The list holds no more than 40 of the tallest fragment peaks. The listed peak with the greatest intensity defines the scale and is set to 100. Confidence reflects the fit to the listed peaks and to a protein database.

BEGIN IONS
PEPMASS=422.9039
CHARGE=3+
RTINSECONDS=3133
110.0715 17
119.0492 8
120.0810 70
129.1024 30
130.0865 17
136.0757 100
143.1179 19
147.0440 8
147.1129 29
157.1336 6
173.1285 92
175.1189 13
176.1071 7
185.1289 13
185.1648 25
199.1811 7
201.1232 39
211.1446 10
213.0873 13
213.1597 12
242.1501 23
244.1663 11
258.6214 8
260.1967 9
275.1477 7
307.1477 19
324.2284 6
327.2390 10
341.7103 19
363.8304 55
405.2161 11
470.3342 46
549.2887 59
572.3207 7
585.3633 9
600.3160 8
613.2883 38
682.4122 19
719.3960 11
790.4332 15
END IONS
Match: SLVLAGIPHGM(ox)R
Confidence: 0.55
Other candidates: none
Fragment annotation: 175.1189: y(1), 258.6214: y(4)^2+, 613.2883: y(5), 307.1477: y(5)^2+, 201.1232: b(2), 549.2887: y(5)-CH4SO, 275.1477: y(5)-CH4SO^2+, 719.3960: y(7)-CH4SO, 790.4332: y(8)-CH4SO, 173.1285: a(2), 242.1501: int(LAG), 110.0715: imm. H

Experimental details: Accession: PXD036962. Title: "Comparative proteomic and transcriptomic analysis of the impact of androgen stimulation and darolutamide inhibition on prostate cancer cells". The sample comes from Homo sapiens. Sample details: strain: VCaP; material: prostate cancer cell line. Digested with trypsin. Instrument: Q Exactive Plus (fragmentation by HCD).